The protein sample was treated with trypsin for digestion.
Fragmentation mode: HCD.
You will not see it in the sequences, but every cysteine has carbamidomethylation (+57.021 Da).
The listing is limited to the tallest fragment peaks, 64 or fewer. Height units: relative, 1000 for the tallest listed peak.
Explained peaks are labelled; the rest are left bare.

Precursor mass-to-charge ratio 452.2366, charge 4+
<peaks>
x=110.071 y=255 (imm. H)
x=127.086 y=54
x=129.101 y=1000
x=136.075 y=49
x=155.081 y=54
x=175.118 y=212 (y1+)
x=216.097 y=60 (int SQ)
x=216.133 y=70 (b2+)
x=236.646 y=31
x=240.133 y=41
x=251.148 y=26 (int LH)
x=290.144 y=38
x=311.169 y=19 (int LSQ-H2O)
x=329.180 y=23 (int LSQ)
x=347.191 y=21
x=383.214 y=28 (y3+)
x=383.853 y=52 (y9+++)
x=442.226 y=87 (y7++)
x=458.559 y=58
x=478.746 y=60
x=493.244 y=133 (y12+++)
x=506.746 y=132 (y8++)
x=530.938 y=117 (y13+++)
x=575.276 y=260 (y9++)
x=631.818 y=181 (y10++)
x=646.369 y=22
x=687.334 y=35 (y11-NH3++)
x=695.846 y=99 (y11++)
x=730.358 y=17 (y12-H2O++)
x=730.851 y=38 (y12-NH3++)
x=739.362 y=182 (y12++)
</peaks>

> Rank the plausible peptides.
SKLSQLHESRQEAHR - 99%

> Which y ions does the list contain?
y1, y3, y7, y8, y9, y10, y11, y12 and y13.

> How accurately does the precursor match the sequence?
By calculation the m/z is 452.2396, which means an error of -6.6 ppm.